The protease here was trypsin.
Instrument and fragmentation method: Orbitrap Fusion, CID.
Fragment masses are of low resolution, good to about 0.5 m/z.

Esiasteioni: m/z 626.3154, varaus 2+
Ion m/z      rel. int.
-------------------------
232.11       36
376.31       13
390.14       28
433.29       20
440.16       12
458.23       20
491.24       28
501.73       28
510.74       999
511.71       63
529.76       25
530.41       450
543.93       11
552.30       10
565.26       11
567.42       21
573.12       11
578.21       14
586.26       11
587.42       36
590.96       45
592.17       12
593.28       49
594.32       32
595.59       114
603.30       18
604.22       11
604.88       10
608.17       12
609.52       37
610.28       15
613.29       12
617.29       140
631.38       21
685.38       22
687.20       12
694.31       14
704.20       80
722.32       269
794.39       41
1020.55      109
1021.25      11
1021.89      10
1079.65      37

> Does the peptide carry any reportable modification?
Yes. Reportable: carbamidomethylation on C2 and a TMT 6/10/11-plex tag on K9.

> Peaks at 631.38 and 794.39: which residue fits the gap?
Delta = 163.01; match: tyrosine (Y) (residue mass 163.06).

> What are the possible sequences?
AC[Carbamidomethyl]PEYTPGK[TMT6plex]
How sure: confident

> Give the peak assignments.
b2+: 232.11
y1+: 376.31
y2+: 433.29
y7++: 510.74
y3+: 530.41
y8++: 590.96
a5+: 593.28
parent-H2O++: 617.29
y4+: 631.38
b6-H2O+: 704.20
b6+: 722.32
y5+: 794.39
y7+: 1020.55

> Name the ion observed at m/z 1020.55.
At m/z 1020.55: y7+, corresponding to the last 7 residues (PEYTPGK), charge 1+.